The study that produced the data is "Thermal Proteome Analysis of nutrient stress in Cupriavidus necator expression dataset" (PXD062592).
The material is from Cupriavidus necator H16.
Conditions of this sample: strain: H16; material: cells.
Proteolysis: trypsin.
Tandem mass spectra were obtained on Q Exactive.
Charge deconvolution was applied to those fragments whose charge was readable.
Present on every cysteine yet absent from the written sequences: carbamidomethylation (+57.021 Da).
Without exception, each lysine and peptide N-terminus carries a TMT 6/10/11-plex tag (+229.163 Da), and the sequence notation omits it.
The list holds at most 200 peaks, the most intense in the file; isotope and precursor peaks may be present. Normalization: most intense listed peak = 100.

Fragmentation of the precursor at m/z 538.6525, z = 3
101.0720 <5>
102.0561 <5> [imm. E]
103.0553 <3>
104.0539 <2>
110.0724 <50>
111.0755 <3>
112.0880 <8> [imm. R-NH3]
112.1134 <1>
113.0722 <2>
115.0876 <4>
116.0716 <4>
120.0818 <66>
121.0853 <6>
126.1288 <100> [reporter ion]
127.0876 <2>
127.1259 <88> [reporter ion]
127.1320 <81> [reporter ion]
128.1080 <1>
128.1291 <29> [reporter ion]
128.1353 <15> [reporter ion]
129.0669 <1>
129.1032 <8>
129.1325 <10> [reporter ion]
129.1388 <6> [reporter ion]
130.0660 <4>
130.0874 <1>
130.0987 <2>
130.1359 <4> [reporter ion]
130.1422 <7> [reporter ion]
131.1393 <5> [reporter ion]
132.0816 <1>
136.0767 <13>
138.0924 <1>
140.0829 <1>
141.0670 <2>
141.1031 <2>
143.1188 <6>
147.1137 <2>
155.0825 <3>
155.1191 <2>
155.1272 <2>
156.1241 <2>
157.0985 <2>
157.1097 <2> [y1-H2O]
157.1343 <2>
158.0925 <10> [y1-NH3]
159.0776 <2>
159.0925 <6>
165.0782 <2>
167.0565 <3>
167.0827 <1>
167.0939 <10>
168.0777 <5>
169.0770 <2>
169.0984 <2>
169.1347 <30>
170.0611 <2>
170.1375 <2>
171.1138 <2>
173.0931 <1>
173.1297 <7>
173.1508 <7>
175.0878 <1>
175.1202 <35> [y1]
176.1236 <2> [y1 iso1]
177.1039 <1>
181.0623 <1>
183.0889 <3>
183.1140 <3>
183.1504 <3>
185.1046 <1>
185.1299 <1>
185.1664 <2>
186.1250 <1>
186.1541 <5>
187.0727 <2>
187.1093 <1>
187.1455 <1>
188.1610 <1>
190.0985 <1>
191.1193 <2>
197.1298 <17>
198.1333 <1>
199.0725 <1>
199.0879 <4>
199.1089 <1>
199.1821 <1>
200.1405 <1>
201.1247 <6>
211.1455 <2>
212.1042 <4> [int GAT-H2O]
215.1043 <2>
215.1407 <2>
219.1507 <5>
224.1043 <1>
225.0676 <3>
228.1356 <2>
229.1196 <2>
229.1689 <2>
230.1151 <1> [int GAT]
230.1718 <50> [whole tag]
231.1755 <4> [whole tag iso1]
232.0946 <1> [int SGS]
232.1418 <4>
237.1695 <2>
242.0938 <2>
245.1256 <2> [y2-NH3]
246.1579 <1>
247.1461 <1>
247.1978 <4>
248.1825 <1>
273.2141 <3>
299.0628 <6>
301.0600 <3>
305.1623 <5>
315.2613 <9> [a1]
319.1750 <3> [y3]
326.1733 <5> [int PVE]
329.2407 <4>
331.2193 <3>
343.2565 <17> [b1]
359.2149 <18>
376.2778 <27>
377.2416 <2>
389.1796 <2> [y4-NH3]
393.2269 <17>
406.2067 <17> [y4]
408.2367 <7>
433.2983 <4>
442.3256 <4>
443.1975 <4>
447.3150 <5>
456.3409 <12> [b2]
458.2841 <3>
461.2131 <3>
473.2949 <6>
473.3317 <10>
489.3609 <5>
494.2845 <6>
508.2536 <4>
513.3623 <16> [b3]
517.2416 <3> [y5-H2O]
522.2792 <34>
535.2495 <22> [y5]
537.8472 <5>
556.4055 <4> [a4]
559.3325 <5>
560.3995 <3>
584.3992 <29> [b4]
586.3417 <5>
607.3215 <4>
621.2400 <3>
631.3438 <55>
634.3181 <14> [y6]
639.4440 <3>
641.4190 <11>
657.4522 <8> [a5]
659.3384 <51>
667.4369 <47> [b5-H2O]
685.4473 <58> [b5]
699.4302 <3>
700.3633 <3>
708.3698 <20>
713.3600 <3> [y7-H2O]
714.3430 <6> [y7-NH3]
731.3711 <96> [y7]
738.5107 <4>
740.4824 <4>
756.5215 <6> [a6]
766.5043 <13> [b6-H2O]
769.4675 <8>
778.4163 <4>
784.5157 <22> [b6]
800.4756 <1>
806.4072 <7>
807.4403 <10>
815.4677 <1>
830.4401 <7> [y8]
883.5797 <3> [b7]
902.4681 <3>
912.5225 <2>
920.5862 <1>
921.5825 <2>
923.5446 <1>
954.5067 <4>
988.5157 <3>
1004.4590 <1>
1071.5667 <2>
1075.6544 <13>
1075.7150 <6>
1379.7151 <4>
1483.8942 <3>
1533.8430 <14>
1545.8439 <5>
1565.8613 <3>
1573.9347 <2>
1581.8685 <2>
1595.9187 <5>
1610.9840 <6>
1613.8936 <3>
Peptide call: LLGATVVPVESGSR
Certainty: 0.99
Error: +0.3 ppm
Share of listed intensity explained: 51%
Bond coverage: 12 of 13
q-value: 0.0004
Source protein: Tryptophan synthase beta chain (trpB, Q0K8H5)
Location: 154-167
Organism: Cupriavidus necator
Precursor neutral mass: 1612.936 Da